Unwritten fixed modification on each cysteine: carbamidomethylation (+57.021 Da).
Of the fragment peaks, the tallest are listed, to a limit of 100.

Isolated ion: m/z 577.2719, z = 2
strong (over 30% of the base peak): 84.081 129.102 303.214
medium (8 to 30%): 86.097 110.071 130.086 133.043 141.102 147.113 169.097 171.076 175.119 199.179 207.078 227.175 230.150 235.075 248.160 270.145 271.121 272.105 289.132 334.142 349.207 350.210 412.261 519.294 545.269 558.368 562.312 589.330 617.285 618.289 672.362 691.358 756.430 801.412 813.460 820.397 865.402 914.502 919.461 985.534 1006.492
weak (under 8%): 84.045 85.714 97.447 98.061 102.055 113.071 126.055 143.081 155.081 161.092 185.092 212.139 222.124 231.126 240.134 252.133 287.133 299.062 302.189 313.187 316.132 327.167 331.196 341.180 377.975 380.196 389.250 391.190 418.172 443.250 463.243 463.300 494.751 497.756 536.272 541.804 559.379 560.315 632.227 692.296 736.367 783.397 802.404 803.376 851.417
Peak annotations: y1 +K (147.113); y2 +R (303.214); y3 +C (463.243); y4 +V (562.312); y5 +E (691.358); y6 +E (820.397); y7 +V (919.461); y8 +S (1006.492); b2 +M[Oxidation]S (235.075); b3 +V (334.142); y1-H2O (129.102); y1-NH3 (130.086); y6-NH3 (803.376); y8-H2O²⁺ (494.751); b2-CH4SO (171.076); b3-CH4SO (270.145); b3-H2O (316.132); a2 (207.078); precursor-CH4SO²⁺ (545.269); immonium E-H2O (84.045); immonium K-NH3 (84.081); immonium E (102.055); immonium C(cam) (133.043)
Hits:
- M[Oxidation]SVEEVCRK, very strong
Chemical formula: C45H80N14O17S2
Theoretical neutral mass: 1152.5267 Da
Precursor mass error: +2.2 ppm
Intensity explained: 40%
Cleavages seen: 8 of 8
Taxon: Mus musculus
Stretches of unproven order: none

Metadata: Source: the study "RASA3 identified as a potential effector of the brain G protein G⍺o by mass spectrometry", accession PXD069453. Organism: Mus musculus. Sample details: material: whole brain lysate immunoprecipitate; treatment: anti-Gαo IP, GDP; dose: 100 µM nucleotide; extract: gel plug in-gel tryptic digest. The proteins had been digested by trypsin. MS/MS on Q Exactive Plus, fragmentation by HCD.